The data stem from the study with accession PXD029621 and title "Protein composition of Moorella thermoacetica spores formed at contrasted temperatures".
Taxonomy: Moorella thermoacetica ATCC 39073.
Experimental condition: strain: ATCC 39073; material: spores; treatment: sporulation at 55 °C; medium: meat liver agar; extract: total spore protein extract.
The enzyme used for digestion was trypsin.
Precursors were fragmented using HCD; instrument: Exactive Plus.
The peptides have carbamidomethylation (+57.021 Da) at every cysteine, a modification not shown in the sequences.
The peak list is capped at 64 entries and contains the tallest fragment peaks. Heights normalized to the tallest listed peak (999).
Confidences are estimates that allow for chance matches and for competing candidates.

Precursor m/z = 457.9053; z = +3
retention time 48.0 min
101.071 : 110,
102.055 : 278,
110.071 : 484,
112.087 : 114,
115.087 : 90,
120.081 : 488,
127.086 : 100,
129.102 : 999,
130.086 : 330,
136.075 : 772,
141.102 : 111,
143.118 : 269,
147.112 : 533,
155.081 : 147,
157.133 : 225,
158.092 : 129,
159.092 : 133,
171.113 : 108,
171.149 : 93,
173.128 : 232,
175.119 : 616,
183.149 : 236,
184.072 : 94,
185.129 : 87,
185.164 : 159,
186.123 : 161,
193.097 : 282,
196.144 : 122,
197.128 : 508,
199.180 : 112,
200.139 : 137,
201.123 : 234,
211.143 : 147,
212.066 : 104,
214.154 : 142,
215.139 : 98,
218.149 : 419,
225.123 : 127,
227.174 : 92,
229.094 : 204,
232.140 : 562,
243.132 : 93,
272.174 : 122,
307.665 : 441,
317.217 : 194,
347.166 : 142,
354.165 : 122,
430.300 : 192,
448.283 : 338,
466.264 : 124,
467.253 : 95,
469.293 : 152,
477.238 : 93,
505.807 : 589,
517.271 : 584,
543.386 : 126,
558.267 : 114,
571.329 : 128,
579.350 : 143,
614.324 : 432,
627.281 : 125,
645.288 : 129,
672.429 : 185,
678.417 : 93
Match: TGYHVSLPGLDGR
Confidence: 0.99
Modified residues: none; Molecular formula: C60H94N18O19; Precursor mass error: -0.1 ppm; Intensity explained: 30%; Measured neutral mass: 1370.694 Da; Residues whose order the peaks leave open: T1-V5, S6-L7, G9-L10
Peaks accounted for: {"y1": 175.119, "y2": 232.140, "y3": 347.166, "y5": 517.271, "y6": 614.324, "y6++": 307.665, "b5": 558.267, "y1-NH3": 158.092, "b6-H2O": 627.281, "imm(H)": 110.071, "imm(R-NH3)": 112.087, "imm(Y)": 136.075}